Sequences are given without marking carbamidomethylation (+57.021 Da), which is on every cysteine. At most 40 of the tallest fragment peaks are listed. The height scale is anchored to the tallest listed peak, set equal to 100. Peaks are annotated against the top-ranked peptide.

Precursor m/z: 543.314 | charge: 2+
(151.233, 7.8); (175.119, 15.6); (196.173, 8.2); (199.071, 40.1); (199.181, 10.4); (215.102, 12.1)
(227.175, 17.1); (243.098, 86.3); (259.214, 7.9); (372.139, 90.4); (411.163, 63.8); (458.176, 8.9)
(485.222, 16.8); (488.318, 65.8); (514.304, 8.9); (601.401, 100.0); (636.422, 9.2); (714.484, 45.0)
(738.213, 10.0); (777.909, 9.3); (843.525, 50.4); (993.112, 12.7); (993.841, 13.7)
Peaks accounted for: 175.12 y1, 199.18 int(LI-28), 215.10 a2, 227.18 int(LI), 243.10 b2, 372.14 b3, 485.22 b4, 488.32 y4, 601.40 y5, 714.48 y6, 843.53 y7
Sequences that fit:
  (+26)-TDELIILSR, probability 85%
Monoisotopic mass: 1084.6128 Da
Explained intensity: 72%
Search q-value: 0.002
Protein: Thioredoxin domain-containing protein (txdc-12.2, Q9N5S7)
Position in protein: 78-86
Observed mass: 1084.613 Da
Residues whose order the peaks leave open: T1-D2, I6-S8

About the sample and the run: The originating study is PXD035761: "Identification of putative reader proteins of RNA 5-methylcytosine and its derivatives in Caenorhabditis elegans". Biological source: Caenorhabditis elegans. Conditions of this sample: material: whole worm lysate, RNA bait pulldown; time: gravid adult; medium: NGM plates with E. coli HB101. Cleaved with trypsin. The measurements were made on Q Exactive. Multiply charged fragments may be listed at their singly charged m/z, since the data were charge-deconvoluted.